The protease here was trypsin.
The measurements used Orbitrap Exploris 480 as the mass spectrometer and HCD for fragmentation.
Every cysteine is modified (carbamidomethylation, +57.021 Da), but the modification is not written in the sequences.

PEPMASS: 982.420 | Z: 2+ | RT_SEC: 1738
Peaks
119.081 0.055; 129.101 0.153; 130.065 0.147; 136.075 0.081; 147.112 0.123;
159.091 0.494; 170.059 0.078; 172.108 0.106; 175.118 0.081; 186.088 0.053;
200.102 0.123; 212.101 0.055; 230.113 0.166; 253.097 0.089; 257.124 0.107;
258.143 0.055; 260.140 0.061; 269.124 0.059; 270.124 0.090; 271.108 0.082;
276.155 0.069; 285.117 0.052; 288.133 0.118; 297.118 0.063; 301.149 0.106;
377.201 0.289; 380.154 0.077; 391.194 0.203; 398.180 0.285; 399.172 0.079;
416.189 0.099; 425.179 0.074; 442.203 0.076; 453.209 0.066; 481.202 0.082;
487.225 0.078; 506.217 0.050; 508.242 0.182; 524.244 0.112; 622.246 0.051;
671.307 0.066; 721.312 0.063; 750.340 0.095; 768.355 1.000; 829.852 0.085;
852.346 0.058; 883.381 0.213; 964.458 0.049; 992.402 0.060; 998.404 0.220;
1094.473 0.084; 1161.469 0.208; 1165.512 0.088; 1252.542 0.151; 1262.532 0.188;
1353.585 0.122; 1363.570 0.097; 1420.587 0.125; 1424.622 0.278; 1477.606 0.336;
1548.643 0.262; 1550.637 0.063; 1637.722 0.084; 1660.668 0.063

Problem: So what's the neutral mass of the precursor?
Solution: From (m/z − 1.00728) × 2 we get 1962.825 Da.

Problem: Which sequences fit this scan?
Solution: WTQAGGTTYDDPYMTEK
Conf.: near certain

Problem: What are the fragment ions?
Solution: 129.101 is y1-H2O, 136.075 is Y immonium, 147.112 is y1, 159.091 is W immonium, 172.108 is int(QA-CO), 186.088 is int(AGG), 200.102 is int(QA), 212.101 is int(TQ-H2O), 230.113 is int(TQ), 257.124 is int(QAG), 258.143 is y2-H2O, 260.140 is a2, 270.124 is b2-H2O, 276.155 is y2, 288.133 is b2, 301.149 is int(TQA), 377.201 is y3, 398.180 is b3-H2O, 416.189 is b3, 487.225 is b4, 508.242 is y4, 671.307 is y5, 750.340 is y6-H2O, 768.355 is y6, 829.852 is y15-H2O 2+, 883.381 is y7, 998.404 is y8, 1161.469 is y9, 1363.570 is y11, 1420.587 is y12, 1477.606 is y13, 1548.643 is y14

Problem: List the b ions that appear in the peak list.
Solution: b2, b3 and b4.

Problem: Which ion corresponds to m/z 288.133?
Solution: m/z 288.133, ion b2, the first 2 residues (WT), charge 1+.